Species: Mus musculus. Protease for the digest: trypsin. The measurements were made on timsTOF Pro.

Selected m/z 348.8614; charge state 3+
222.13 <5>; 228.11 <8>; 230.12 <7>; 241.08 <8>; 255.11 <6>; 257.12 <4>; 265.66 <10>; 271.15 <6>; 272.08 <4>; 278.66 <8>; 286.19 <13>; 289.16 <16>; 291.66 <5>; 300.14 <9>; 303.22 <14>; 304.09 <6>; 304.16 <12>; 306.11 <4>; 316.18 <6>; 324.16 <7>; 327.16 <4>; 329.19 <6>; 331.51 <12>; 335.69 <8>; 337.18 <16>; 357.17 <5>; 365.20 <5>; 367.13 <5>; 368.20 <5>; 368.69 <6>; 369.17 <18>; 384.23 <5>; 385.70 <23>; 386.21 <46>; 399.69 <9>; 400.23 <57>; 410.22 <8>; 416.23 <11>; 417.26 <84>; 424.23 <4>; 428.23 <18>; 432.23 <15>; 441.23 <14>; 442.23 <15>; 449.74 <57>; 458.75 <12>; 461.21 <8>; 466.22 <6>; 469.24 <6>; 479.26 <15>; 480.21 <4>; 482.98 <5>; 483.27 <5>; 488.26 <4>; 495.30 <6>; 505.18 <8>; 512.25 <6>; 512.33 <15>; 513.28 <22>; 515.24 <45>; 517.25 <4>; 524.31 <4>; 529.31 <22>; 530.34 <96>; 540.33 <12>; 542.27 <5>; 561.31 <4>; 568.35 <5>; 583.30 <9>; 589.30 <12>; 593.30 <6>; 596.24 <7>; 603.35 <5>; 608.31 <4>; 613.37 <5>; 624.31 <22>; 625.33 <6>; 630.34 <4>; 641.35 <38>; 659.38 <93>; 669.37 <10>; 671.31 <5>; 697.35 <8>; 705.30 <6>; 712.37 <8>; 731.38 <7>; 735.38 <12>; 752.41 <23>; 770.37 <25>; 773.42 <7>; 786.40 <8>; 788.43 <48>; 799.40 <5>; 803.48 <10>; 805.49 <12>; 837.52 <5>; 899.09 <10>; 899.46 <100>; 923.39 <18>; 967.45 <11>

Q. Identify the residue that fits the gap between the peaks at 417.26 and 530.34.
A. Spacing 113.08 -> leucine or isoleucine (L/I), residue mass 113.08.

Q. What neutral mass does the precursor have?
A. (m/z − 1.00728) × 3 = 1043.562 Da.

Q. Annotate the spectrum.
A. 303.22 -> y2 +RK, 417.26 -> y3 +N, 530.34 -> y4 +L, 659.38 -> y5 +E, 788.43 -> y6 +E, 458.75 -> y7²⁺ +Q, 386.21 -> b3 +KQE, 515.24 -> b4 +E, 449.74 -> b7²⁺ +LNR, 286.19 -> y2-NH3, 400.23 -> y3-NH3, 899.46 -> y7-NH3, 368.20 -> b3-H2O, 369.17 -> b3-NH3, 441.23 -> b7-NH3²⁺, 271.15 -> int. NR, 357.17 -> int. ELN, 513.28 -> int. ELNR

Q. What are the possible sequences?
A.
* KQEELNRK, probability 0.90

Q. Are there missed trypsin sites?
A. 2, after K1 and R7.

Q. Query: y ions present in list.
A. y2, y3, y4, y5, y6 and y7.

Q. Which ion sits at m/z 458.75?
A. The m/z 458.75 peak is y7²⁺, meaning the last 7 residues (QEELNRK), charge 2+.

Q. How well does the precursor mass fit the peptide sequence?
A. m/z (calc) = 348.8647; error = -9.5 ppm.